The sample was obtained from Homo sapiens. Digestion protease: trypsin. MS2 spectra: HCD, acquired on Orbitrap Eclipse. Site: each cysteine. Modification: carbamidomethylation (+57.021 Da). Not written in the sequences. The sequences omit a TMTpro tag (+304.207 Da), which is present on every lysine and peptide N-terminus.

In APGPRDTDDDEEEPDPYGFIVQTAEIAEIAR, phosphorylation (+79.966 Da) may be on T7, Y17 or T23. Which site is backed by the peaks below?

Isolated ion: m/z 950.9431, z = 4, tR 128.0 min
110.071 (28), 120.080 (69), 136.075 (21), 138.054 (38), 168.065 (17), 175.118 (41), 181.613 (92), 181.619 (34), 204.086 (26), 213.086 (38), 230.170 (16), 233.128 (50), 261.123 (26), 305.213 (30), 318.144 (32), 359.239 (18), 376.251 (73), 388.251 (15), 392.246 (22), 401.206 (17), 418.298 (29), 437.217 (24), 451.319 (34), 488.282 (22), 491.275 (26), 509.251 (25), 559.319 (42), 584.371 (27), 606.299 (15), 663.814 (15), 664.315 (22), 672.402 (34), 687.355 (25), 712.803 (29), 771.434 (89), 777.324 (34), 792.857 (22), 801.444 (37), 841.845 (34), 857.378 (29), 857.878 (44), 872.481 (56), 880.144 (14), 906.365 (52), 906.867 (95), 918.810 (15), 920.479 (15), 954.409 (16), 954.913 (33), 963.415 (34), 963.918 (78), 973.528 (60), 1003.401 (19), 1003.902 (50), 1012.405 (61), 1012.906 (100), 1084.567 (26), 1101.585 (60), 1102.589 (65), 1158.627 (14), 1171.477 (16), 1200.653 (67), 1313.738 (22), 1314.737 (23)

The modification resides on T7; written in full, APGPRDT[+79.9663]DDDEEEPDPYGFIVQTAEIAEIAR. What is seen for b11++ at 777.324, b13++ at 906.365 and b15++ at 1012.405 fits T7 and does not fit Y17. y9 at 973.528, b15++ at 1012.405 and y11 at 1200.653 can be explained by T7 but not by T23.

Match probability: 99%
Peak labels: b15++ 13C at 1012.91, b13++ 13C at 906.87, b15-H3PO4++ 13C at 963.92, b1 at 376.25, immonium F at 120.08, y11 at 1200.65, y10 13C at 1102.59, b15++ at 1012.41, y9 at 973.53, y10 at 1101.59, y8 at 872.48, b13++ at 906.37, internal PY-CO at 233.13, b13-H3PO4++ 13C at 857.88, y5 at 559.32, y1 at 175.12, internal PD at 213.09, y7 at 801.44, b11++ at 777.32, b12++ at 841.85, b15-H3PO4++ at 963.42, y6 at 672.40, internal PYG at 318.14, cleaved tag at 305.21, b13-H3PO4++ at 857.38, b10++ at 712.80, y10-NH3 at 1084.57, internal PY at 261.12, b7-H3PO4++ at 491.28, y12 13C at 1314.74, b10-H3PO4++ 13C at 664.32, b5++ at 392.25, b12-H3PO4++ at 792.86, y4 at 488.28, y12 at 1313.74, immonium Y at 136.08, b15-H2O++ at 1003.40, y3 at 359.24, b9-H3PO4++ at 606.30, b10-H3PO4++ at 663.81